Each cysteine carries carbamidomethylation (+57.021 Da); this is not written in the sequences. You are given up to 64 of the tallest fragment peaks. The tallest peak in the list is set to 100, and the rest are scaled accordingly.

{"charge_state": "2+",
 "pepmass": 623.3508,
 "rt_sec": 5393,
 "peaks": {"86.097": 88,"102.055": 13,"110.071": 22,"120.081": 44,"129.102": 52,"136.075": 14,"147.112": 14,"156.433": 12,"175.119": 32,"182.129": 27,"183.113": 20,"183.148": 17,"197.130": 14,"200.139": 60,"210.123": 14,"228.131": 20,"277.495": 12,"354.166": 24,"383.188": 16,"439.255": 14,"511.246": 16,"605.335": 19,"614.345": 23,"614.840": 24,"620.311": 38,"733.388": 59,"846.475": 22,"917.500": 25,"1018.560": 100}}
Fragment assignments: y1 at 175.119 | y5 at 620.311 | y6 at 733.388 | y7 at 846.475 | y8 at 917.500 | y9 at 1018.560 | b2 at 228.131 | b2-H2O at 210.123 | b4-NH3 at 383.188 | a2 at 200.139 | p-H2O 2+ at 614.345 | p-NH3 2+ at 614.840 | Imm-L/I at 86.097 | Imm-F at 120.081
Sequence: QVTAIINFSPR
Estimated confidence: secure
PTMs: none; Formula: C56H92N16O16; Calculated monoisotopic mass: 1244.6877 Da; Explained intensity: 66%; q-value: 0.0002; From protein: Molecular chaperone (BATR1942_08190, A0ABM5LX83); Protein's organism: Bacillus atrophaeus; Precursor neutral mass: 1244.687 Da; Order not shown by the fragments: Q1-V2, N7-P10

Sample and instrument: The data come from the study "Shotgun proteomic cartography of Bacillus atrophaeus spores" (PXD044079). Taxonomy: Bacillus atrophaeus ATCC 9372. Sample details: strain: ATCC 9372; material: spores; extract: SDS-PAGE single band, trypsin digest. Digest: trypsin. These spectra were measured on Q Exactive HF.